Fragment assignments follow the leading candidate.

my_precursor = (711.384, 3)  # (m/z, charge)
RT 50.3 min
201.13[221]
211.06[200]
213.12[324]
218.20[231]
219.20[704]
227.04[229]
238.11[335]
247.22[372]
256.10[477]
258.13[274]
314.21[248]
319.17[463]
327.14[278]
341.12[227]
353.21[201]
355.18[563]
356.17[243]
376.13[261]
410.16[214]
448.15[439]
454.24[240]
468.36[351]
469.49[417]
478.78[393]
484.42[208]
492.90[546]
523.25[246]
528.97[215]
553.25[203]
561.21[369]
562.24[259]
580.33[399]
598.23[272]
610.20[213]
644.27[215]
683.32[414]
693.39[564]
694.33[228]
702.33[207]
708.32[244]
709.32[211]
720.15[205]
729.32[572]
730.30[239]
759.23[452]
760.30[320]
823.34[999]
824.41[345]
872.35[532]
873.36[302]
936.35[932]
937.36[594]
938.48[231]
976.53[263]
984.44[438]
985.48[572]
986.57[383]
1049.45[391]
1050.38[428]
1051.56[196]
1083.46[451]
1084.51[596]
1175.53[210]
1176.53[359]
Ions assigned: 201.13 [y2-NH3] | 218.20 [y2] | 258.13 [b2-H2O] | 319.17 [y3] | 376.13 [a3] | 448.15 [y4] | 492.90 [b9++] | 561.21 [y5] | 610.20 [y11++] | 702.33 [y13++] | 708.32 [y6] | 729.32 [b6] | 730.30 [b6 13C] | 823.34 [y7] | 824.41 [y7 13C] | 936.35 [y8] | 937.36 [y8 13C] | 984.44 [b9] | 1049.45 [y9] | 1083.46 [b10]
Shortlist:
- FKQEPVPSAVILDM(+15.99)LETAK [very high, 99%]
Modifications: oxidation on M14
Formula: C96H158N22O30S
Share of listed intensity explained: 37%
Cleavages seen: 11 of 18
Source protein: Putative NAD(P)H nitroreductase YfhC (yfhC, O31571)

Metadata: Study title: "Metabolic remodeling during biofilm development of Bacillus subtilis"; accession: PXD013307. The sample originates from Bacillus subtilis subsp. subtilis NCIB 3610 = ATCC 6051 = DSM 10. Sample details: strain: NCIB 3610; material: pellicle biofilm cells; time: 28 h. Enzymatic digestion was performed using trypsin. Fragmentation used: HCD. MS2 resolution: low (0.5 m/z tolerance).